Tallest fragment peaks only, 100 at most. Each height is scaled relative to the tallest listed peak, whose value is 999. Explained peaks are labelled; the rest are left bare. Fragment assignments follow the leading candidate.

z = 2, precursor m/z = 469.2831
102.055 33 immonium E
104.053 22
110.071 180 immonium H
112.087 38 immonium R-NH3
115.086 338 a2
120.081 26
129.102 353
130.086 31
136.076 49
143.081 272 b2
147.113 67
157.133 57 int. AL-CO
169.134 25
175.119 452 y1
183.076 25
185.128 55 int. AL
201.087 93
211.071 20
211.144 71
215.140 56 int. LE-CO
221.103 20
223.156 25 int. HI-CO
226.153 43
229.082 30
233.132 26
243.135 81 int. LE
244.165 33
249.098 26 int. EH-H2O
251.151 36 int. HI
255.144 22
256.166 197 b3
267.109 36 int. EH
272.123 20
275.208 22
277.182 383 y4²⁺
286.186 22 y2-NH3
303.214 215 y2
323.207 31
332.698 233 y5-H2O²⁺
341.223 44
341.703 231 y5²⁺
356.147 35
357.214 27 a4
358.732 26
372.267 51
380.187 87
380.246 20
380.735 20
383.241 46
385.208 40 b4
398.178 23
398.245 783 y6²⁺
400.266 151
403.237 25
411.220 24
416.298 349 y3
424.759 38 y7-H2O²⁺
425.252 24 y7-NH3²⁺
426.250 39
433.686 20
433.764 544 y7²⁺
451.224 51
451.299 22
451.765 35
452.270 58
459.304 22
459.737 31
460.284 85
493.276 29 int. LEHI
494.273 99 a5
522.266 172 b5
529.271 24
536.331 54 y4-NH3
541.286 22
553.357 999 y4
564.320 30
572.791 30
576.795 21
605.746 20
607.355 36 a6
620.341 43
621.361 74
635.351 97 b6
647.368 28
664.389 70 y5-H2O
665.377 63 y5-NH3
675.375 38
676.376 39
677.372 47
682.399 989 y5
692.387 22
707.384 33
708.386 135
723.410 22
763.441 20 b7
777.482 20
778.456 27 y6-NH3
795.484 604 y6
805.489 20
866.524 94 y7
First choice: AALEHIKR
Match confidence: 99%
Not ruled out: none
Formula: C41H72N14O11 | Theoretical neutral mass: 936.5505 Da | Precursor error: +1.2 ppm | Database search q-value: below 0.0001 | Protein: Uncharacterized protein (Amuc_1731, B2UMJ3) | Location: 207-214 | Observed mass: 936.552 Da | Order not fixed by the main ion series: none

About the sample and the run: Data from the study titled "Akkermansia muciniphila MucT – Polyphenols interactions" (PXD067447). Taxonomy: Akkermansia muciniphila ATCC BAA-835. The sample: strain: MucT (ATCC BAA-835); material: cells; medium: basal medium; treatment: vehicle control; time: 21 h. Protease used: trypsin. Mass spectrometer: Orbitrap Exploris 480. Fragmentation method: HCD.